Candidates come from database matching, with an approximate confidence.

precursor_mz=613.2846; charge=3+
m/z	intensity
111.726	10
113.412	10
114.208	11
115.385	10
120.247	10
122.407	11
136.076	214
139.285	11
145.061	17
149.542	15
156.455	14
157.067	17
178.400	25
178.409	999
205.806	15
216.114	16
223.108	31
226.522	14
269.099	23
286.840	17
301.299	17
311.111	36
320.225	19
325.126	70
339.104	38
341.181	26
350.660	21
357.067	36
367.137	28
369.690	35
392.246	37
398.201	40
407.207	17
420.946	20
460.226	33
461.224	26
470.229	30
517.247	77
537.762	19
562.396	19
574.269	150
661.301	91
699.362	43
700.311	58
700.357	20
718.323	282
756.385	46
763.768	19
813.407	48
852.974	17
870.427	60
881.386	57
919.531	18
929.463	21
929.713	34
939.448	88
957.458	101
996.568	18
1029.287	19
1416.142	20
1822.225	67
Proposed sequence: (+304.21)-SYGSGGGSYGSGGGGGGGR
Est. probability: 0.99
PTMs: a TMTpro tag on the N-terminus
Chemical formula: C68[13C]7H113N23[15N]2O29
Monoisotopic mass: 1836.8312 Da
Share of listed intensity explained: 42%
Source protein: Keratin, type II cytoskeletal 1 (KRT1, P04264)
Protein positions: 531-549
Precursor neutral mass: 1836.832 Da
Cleavage: one end was not made by the enzyme
Stretches of unproven order: Y2-S4, G14-R19
What each peak is:
  136.076 immonium Y
  145.061 internal-GS
  350.660 y10-18^2+
  392.246 b1
  460.226 y6
  517.247 y7
  574.269 y8
  661.301 y9
  699.362 b4
  700.311 y10-18
  718.323 y10
  756.385 b5
  813.407 b6
  870.427 b7
  881.386 y11
  929.463 a8
  939.448 b8-18
  957.458 b8

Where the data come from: The analysed material came from Homo sapiens. The enzyme used for digestion was trypsin. The fragmentation method was HCD, and the measurements were made on Orbitrap Fusion Lumos.